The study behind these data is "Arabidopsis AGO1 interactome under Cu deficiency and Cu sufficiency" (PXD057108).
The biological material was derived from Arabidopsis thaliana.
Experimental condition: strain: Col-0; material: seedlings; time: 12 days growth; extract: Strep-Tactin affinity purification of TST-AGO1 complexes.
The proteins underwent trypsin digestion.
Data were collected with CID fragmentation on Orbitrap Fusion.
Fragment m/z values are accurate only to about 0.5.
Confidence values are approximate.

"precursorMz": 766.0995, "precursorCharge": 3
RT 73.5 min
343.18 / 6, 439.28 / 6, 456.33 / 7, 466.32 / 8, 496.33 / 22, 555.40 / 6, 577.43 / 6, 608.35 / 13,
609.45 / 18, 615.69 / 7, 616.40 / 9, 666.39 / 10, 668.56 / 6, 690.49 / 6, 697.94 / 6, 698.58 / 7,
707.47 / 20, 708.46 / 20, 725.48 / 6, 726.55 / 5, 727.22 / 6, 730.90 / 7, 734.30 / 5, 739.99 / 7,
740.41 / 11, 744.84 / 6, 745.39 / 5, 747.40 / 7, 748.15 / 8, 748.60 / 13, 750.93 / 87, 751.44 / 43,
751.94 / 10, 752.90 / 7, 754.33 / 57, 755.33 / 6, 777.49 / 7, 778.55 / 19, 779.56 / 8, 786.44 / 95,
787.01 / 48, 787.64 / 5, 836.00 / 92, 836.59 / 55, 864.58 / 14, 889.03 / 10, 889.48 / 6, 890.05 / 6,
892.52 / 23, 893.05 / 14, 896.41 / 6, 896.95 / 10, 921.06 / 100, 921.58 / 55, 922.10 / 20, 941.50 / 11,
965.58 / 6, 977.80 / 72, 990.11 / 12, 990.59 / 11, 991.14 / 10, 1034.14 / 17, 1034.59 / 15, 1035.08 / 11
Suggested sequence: QTLLGLVAPPELVEELKSTMK
Reliability: confident, 99%
Modified residues: none | Calculated mass: 2295.2760 Da | Explained intensity: 42% | Bonds covered: 10 of 20 | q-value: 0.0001 | Measured neutral mass: 2295.277 Da
Identified fragments:
343.18 / 6 [b(3)], 439.28 / 6 [?], 456.33 / 7 [?], 466.32 / 8 [?], 496.33 / 22 [?], 555.40 / 6 [?], 577.43 / 6 [?], 608.35 / 13 [?],
609.45 / 18 [?], 615.69 / 7 [?], 616.40 / 9 [?], 666.39 / 10 [b(13)²⁺], 668.56 / 6 [?], 690.49 / 6 [?], 697.94 / 6 [?], 698.58 / 7 [?],
707.47 / 20 [?], 708.46 / 20 [?], 725.48 / 6 [?], 726.55 / 5 [?], 727.22 / 6 [?], 730.90 / 7 [b(14)²⁺], 734.30 / 5 [?], 739.99 / 7 [?],
740.41 / 11 [?], 744.84 / 6 [?], 745.39 / 5 [?], 747.40 / 7 [?], 748.15 / 8 [?], 748.60 / 13 [?], 750.93 / 87 [y(13)²⁺], 751.44 / 43 [?],
751.94 / 10 [?], 752.90 / 7 [?], 754.33 / 57 [?], 755.33 / 6 [?], 777.49 / 7 [?], 778.55 / 19 [?], 779.56 / 8 [?], 786.44 / 95 [y(14)²⁺],
787.01 / 48 [?], 787.64 / 5 [?], 836.00 / 92 [y(15)²⁺], 836.59 / 55 [?], 864.58 / 14 [?], 889.03 / 10 [?], 889.48 / 6 [?], 890.05 / 6 [?],
892.52 / 23 [y(16)²⁺], 893.05 / 14 [?], 896.41 / 6 [?], 896.95 / 10 [?], 921.06 / 100 [y(17)²⁺], 921.58 / 55 [?], 922.10 / 20 [?], 941.50 / 11 [?],
965.58 / 6 [?], 977.80 / 72 [y(18)²⁺], 990.11 / 12 [?], 990.59 / 11 [b(10)], 991.14 / 10 [?], 1034.14 / 17 [y(19)²⁺], 1034.59 / 15 [?], 1035.08 / 11 [?]